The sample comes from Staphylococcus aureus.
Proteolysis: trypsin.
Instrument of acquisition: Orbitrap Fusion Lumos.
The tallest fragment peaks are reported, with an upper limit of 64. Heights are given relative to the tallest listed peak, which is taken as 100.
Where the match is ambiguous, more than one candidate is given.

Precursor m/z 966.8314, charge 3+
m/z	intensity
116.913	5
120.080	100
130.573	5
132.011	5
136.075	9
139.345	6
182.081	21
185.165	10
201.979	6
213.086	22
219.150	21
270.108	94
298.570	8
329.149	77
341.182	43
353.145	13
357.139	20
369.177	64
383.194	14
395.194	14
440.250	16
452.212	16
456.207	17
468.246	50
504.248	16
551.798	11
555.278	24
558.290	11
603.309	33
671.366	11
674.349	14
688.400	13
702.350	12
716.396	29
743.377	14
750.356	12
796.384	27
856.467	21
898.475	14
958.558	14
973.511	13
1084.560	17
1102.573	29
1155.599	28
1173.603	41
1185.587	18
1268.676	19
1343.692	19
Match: VLGFDAIGTVEAIGPDVTLFSPGDVVFY 0.90
Elemental formula: C137H204N28O41; Calculated mass: 2897.4739 Da; Precursor mass error: -0.5 ppm; Intensity explained: 66%; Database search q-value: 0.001; From protein: Zinc-type alcohol dehydrogenase-like protein SAV2186 (SAV2186, P63475); Protein positions: 60-87; Organism: Staphylococcus aureus; Cleavage: one end was not made by the enzyme; Order not fixed by the main ion series: V1-A6, G8-E11, I13-D16, V17-S21, P22-V26
Annotation:
y1+: 182.081
y2+: 329.149
y7+: 796.384
y12+: 1343.692
b6+: 603.309
b7+: 716.396
b11+: 1102.573
b12+: 1173.603
b11-H2O+: 1084.560
b12-H2O+: 1155.599
b13-H2O+: 1268.676
a2+: 185.165
a7+: 688.400
internal-PD: 213.086
internal-GPD: 270.108
internal-SPGD: 357.139
internal-GPDV: 369.177
internal-IGPD: 383.194
internal-PGDVV: 468.246
imm(F): 120.080
imm(Y): 136.075